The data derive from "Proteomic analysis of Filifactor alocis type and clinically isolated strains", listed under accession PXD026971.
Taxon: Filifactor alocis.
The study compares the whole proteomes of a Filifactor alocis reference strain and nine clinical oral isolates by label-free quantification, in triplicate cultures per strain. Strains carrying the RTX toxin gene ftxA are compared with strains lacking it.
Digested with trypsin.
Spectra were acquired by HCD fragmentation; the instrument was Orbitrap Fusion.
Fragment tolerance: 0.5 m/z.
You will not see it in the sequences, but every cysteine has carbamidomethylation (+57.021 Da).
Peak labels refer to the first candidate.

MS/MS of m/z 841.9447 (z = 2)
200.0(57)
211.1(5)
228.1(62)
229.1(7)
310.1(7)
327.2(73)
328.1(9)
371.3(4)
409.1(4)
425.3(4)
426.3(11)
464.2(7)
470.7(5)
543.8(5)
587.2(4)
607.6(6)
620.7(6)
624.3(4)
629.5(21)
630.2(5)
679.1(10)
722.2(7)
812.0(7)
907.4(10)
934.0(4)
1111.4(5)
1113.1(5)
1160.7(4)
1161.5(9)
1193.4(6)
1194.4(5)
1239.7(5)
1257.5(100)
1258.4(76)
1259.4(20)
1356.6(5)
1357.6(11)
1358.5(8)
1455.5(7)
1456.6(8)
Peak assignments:
* 1257.5 = y11
* 1258.4 = y11 isotope
* 327.2 = b3
* 228.1 = b2
* 200.0 = a2
* 629.5 = y11^2+
* 426.3 = b4
* 679.1 = y12^2+
* 464.2 = y4
* 722.2 = y6
* 310.1 = b3-NH3
* 211.1 = b2-NH3
* 1239.7 = y11-H2O
* 1356.6 = y12
* 409.1 = b4-NH3
* 1160.7 = y10
Matches: {"NLVVPGSFFEELGFK": "good, 90%"}
Modifications: none
Chemical formula: C81H119N17O22
Error: +2.0 ppm
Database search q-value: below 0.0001
Source protein: 1-deoxy-D-xylulose-5-phosphate synthase (dxs, D6GQF0)
Protein positions: 231-245
Neutral mass: 1681.875 Da
Stretches of unproven order: N1-L2, G6-F9, L12-K15